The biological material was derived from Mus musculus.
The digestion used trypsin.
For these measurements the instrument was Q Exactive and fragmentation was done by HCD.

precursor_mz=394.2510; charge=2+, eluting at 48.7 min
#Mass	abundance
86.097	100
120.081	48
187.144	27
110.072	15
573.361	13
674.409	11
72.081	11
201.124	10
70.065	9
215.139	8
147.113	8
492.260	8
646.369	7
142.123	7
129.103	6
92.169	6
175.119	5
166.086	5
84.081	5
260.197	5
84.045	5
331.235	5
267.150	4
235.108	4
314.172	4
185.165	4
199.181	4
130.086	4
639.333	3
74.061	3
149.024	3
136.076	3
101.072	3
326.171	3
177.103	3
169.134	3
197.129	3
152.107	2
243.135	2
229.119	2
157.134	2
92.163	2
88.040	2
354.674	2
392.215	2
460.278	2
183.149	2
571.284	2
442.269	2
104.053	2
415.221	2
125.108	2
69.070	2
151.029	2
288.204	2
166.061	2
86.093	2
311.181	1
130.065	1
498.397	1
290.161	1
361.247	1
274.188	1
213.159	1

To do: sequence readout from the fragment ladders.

The neutral mass of the precursor (m/z 394.2510, 2+) is 786.487 Da.

For the y series, read from the C-terminus and start from water plus a proton (19.018):
y1 147.113: +128.095 = K
y2 260.197: +113.084 = L/I
y3 331.235: +71.038 = A
y4 460.278: +129.043 = E
y5 573.361: +113.083 = L/I
y6 674.409: +101.048 = T
Step from the final y ion to the whole peptide (MH+): 113.09 = L/I

The peptide matched here is LTLEALK; its mass is calculated as 786.485 Da. The masses do not tell L from I, so that choice is not read from the ladders.

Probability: 98%
What each peak is: immonium T (74.06), immonium E-H2O (84.05), immonium K-NH3 (84.08), immonium L/I (86.10), y1-H2O (129.10), y1-NH3 (130.09), y1 (147.11), a2 (187.14), b2-H2O (197.13), b2 (215.14), int(LE) (243.14), y2 (260.20), int(LEA) (314.17), y3 (331.24), int(TLEA) (415.22), y4-H2O (442.27), y4 (460.28), y5 (573.36), y6 (674.41)